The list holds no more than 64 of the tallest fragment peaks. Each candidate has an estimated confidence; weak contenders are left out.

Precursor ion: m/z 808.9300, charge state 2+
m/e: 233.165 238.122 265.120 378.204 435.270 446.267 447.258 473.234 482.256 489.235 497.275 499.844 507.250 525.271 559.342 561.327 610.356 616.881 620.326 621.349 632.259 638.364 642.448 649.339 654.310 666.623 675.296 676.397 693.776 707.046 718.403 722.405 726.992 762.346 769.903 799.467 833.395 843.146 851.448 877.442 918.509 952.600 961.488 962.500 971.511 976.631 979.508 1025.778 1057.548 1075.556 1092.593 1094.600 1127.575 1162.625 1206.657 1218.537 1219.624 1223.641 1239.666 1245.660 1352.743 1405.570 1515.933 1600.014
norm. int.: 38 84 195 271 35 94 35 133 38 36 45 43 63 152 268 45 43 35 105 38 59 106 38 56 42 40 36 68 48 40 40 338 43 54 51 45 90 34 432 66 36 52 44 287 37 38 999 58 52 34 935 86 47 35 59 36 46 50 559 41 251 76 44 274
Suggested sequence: TYLFLQEYLDAIK
Confidence: secure
Alternatives: n/a
PTMs: none
Formula: C78H117N15O22
Monoisotopic mass: 1615.8498 Da
Precursor error: -2.7 ppm
Explained intensity: 68%
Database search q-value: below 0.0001
Organism: Homo sapiens
Observed mass: 1615.845 Da
Order taken from the database: T1-Y2, D10-K13
Fragment annotation:
446.267 → y4
559.342 → y5
722.405 → y6
851.448 → y7
979.508 → y8
1092.593 → y9
1239.666 → y10
620.326 → y10(2+)
1352.743 → y11
265.120 → b2
378.204 → b3
525.271 → b4
638.364 → b5
961.488 → y8-18
962.500 → y8-17
1075.556 → y9-17
877.442 → b7-18
497.275 → a4
610.356 → a5

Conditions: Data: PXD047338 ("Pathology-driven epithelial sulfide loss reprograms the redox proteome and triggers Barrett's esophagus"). The sample analysed here came from Homo sapiens. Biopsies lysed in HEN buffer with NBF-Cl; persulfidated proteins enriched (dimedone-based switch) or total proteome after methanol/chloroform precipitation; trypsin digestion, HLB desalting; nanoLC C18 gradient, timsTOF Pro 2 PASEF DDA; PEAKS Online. Experimental condition: material: esophageal biopsy. Digestion protease: trypsin. The data come from timsTOF Pro 2.